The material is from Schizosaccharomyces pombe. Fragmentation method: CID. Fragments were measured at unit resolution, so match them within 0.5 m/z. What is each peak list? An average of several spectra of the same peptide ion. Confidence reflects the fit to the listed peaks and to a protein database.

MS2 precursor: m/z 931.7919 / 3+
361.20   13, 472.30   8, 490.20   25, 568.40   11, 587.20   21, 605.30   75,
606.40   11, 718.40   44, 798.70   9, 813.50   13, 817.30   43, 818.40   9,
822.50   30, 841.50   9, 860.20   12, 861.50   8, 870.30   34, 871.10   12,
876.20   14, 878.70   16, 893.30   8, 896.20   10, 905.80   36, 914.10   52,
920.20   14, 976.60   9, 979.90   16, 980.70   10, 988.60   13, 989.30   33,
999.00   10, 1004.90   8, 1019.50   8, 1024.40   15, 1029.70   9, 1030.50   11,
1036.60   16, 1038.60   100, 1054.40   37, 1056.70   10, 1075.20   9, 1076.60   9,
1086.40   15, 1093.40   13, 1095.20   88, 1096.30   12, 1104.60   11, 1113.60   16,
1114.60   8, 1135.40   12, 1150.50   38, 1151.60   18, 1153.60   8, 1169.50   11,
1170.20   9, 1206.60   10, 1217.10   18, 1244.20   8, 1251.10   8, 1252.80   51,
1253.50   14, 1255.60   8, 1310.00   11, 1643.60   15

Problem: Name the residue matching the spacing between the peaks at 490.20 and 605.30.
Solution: Between the peaks lies a gap of 115.10, matching aspartate (D), for which the residue mass is 115.03.

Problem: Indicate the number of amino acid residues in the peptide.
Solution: The peptide has 25 residues.

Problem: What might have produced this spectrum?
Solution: LLDLINDGSIDC(+57.02)SQVGYLVLDEADR
Match confidence: 0.99

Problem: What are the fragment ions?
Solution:
361.20  y3
490.20  y4
568.40  b5
587.20  y5-H2O
605.30  y5
606.40  y5 M+1
718.40  y6
817.30  y7
818.40  y7 M+1
822.50  b15^2+
861.50  y15-H2O^2+
870.30  y15^2+
979.90  b18-H2O^2+
989.30  b18^2+
999.00  y18^2+
1029.70  b19-H2O^2+
1036.60  b10-H2O
1038.60  b19^2+
1054.40  b10
1056.70  y19^2+
1093.40  y9
1095.20  b20^2+
1104.60  y20-H2O^2+
1113.60  y20^2+
1150.50  y10
1151.60  y10 M+1
1169.50  b11
1170.20  y21^2+
1217.10  b22^2+
1252.80  b23^2+
1310.00  b24^2+
1643.60  b15

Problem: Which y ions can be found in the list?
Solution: y3, y4, y5, y6, y7, y9, y10, y15, y18, y19, y20 and y21.

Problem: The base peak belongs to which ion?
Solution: Peak at m/z 1038.60, assigned b19^2+: the first 19 residues (LLDLINDGSIDCSQVGYLV), charge 2+.

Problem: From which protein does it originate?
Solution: ATP-dependent RNA helicase dbp3 (dbp3, Q10202), residues 296 to 320.

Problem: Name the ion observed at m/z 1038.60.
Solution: It is b19^2+ at m/z 1038.60: the first 19 residues (LLDLINDGSIDCSQVGYLV), charge 2+.